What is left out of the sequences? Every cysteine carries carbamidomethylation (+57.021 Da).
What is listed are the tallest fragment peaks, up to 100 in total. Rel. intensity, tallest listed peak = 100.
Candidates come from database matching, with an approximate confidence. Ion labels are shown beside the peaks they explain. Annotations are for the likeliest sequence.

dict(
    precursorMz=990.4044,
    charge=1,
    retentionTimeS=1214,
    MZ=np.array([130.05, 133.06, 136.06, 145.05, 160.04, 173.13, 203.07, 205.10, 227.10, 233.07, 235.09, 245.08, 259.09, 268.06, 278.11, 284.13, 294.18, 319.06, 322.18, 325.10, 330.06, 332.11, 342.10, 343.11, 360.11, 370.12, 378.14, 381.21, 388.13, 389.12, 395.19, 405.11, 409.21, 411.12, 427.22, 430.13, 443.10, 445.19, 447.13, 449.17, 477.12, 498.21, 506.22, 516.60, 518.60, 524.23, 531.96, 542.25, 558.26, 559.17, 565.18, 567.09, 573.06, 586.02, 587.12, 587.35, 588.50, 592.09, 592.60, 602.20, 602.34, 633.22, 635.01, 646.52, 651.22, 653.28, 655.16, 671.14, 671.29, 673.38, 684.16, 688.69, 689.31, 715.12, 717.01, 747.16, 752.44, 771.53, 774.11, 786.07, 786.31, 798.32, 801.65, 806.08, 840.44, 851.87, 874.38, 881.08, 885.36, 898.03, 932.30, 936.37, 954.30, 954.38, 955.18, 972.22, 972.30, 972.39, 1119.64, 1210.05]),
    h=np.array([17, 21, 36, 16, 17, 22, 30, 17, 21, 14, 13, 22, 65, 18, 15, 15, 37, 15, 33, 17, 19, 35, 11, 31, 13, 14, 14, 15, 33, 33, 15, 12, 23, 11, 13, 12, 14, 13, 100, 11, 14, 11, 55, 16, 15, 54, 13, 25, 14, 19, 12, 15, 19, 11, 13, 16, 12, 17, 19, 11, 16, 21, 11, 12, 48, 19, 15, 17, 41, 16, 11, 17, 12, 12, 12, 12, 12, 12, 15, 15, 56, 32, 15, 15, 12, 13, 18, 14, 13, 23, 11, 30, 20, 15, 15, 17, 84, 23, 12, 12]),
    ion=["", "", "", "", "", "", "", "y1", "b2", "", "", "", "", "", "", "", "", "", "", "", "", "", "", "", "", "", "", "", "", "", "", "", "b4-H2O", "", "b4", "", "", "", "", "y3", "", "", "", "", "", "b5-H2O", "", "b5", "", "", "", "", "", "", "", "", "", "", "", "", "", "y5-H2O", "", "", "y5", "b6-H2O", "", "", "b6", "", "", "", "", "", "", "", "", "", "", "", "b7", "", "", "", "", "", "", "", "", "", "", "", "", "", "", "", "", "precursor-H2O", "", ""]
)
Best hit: EPISDEDW (confidence 0.99)
Modifications: none | Elemental formula: C43H59N9O18 | Intensity explained: 18% | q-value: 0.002 | Protein match: Large ribosomal subunit protein uL24m (MRPL24, Q96A35) | Protein's organism: Homo sapiens | Measured neutral mass: 989.397 Da | Residues the ladder does not order: E1-P2

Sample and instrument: Sample source (organism): Homo sapiens. Experimental condition: strain: A375; material: melanoma cells; extract: MHC class I immunopeptides (mild acid elution); method: Orbitrap Astral, data dependent acquisition. The analysis was done without digesting the sample with a protease. Precursors were fragmented using HCD.